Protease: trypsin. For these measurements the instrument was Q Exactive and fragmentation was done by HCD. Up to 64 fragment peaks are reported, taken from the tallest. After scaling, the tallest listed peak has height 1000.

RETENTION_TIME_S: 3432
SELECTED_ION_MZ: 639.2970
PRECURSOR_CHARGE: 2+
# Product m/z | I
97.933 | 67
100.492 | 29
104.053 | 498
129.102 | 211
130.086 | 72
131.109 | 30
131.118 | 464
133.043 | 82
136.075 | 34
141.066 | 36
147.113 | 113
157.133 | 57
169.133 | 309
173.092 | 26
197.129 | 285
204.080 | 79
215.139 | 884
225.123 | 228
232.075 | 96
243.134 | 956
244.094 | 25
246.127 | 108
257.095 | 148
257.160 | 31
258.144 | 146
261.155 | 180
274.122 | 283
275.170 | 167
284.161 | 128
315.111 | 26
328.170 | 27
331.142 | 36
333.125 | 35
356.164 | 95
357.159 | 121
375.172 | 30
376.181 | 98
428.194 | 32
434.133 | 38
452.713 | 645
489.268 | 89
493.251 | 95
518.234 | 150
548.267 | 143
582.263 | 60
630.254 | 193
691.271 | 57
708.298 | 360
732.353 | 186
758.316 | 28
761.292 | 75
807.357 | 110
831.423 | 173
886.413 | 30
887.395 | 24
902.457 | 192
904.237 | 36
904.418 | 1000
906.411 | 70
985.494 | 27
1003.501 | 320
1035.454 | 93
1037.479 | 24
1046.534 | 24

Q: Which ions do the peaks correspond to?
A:
104.053,immonium M
129.102,y1-H2O
130.086,y1-NH3
133.043,immonium C(cam)
147.113,y1
169.133,internal PV-CO
197.129,internal PV
215.139,a2
225.123,b2-H2O
243.134,b2
244.094,internal DQ
257.160,y2-H2O
258.144,y2-NH3
275.170,y2
328.170,internal MPV
356.164,b3-H2O
357.159,internal PVC(cam)
434.133,internal C(cam)GTD
452.713,y8++
518.234,y9++
548.267,y5
630.254,internal PVC(cam)GTD
691.271,y6-NH3
708.298,y6
886.413,y8-H2O
887.395,y8-NH3
904.418,y8
1035.454,y9

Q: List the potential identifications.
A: ELMPVC(cam)GTDQK, almost certain, 99%

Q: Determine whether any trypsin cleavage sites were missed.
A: No, none.

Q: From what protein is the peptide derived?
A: Kazal-like domain-containing protein (NEMVEDRAFT_v1g113651, A7SCV8), residues 16 to 26.

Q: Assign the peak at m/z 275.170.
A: m/z 275.170 = y2; the last 2 residues (QK), charge 1+.